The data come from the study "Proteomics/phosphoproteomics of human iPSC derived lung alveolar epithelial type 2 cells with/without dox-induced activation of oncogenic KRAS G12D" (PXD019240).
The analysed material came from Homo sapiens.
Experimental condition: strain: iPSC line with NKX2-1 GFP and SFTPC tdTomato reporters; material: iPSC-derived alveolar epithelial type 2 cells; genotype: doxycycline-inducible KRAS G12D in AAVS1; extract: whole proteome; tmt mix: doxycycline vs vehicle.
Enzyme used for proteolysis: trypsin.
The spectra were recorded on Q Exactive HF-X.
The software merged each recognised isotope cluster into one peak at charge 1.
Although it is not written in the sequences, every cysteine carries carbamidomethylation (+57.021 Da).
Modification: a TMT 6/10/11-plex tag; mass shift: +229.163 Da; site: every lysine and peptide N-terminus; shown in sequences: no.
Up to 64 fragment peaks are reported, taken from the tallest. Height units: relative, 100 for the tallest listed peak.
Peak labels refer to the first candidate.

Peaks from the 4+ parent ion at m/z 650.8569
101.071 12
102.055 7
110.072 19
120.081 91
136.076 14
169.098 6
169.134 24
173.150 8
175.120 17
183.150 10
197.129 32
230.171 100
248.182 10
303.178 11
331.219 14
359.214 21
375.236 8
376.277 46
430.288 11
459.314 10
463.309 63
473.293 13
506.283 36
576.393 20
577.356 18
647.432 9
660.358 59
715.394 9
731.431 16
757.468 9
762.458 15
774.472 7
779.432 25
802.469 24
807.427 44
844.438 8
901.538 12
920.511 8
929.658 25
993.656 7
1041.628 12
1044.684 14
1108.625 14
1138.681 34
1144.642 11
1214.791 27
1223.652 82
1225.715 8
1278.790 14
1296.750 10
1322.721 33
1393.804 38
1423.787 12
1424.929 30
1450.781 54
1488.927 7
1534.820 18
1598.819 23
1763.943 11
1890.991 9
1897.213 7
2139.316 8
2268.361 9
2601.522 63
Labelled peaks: 101.071 Q immonium; 120.081 F immonium; 230.171 whole tag; 376.277 y1; 463.309 y2; 576.393 y3; 647.432 y4; 762.458 y5; 1108.625 b5; 1223.652 b6; 1322.721 b7; 1450.781 b8
Peptide: CFDVKDVQM[Oxidation]LQDAISK (99%)
Mods: oxidation on M9; Theoretical neutral mass: 2599.3958 Da; Share of listed intensity explained: 37%; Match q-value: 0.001